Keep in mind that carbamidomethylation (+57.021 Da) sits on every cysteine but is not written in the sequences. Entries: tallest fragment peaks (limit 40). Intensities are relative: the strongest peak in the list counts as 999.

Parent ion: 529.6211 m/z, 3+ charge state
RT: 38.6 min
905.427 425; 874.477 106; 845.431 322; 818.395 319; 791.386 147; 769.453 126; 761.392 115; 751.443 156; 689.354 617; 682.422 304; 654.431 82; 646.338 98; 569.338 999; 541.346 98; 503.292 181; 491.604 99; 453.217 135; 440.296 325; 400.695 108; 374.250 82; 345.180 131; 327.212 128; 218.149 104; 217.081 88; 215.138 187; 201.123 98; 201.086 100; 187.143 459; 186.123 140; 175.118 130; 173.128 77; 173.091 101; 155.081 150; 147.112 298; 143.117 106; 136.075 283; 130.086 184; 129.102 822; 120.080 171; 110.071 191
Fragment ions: 129.102 y1-H2O+, 130.086 y1-NH3+, 147.112 y1+, 201.123 y2-NH3+, 217.081 SQ(+0.98) internal, 218.149 y2+, 327.212 b3+, 345.180 y6++, 374.250 y3+, 400.695 y7-H2O++, 440.296 b4+, 453.217 y8++, 503.292 y4+, 541.346 a5+, 569.338 b5+, 654.431 a6+, 682.422 b6+, 689.354 y6+, 751.443 b7-H2O+, 769.453 b7+, 818.395 y7+, 905.427 y8+
Leading candidate: RAVIELSQ(+0.98)GEERAK
Confidence: 99%
Runners-up: none
Calculated mass: 1585.8424 Da
Error: -0.6 ppm
Bonds covered: 10 of 13
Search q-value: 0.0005

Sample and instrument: Proteins were digested with trypsin. Run on Q Exactive Plus, fragmented with HCD.